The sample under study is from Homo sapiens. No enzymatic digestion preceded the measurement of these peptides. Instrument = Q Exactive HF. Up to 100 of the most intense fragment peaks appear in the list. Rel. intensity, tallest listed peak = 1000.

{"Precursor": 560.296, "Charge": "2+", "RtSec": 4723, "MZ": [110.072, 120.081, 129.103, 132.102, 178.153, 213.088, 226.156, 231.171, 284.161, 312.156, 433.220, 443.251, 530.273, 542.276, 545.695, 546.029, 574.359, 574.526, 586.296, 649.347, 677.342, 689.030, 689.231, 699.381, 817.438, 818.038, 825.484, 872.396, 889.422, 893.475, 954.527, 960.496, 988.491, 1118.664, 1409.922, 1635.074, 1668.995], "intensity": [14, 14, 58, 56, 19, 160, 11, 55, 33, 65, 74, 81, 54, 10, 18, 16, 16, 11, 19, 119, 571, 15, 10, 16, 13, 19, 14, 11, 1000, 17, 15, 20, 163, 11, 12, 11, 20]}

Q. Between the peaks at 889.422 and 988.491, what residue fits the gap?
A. That is a gap of 99.069, so it matches valine (V) (residue mass 99.068).

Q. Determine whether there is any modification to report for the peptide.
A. None.

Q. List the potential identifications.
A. REFPFPDVL (99%)

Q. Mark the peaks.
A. 120.081 = imm. F, 132.102 = y1, 213.088 = int. PD, 231.171 = y2, 312.156 = int. PDV, 433.220 = b3, 443.251 = y4, 530.273 = b4, 649.347 = a5, 677.342 = b5, 872.396 = b7-NH3, 889.422 = b7, 960.496 = a8, 988.491 = b8

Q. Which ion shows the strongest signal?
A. The signal at m/z 889.422 corresponds to b7, namely the first 7 residues (REFPFPD), charge 1+.

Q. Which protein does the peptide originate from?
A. TBC1 domain family member 17 (TBC1D17, Q9HA65), residues 502 to 510.

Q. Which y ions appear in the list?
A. y1, y2 and y4.

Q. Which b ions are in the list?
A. b3, b4, b5, b7 and b8.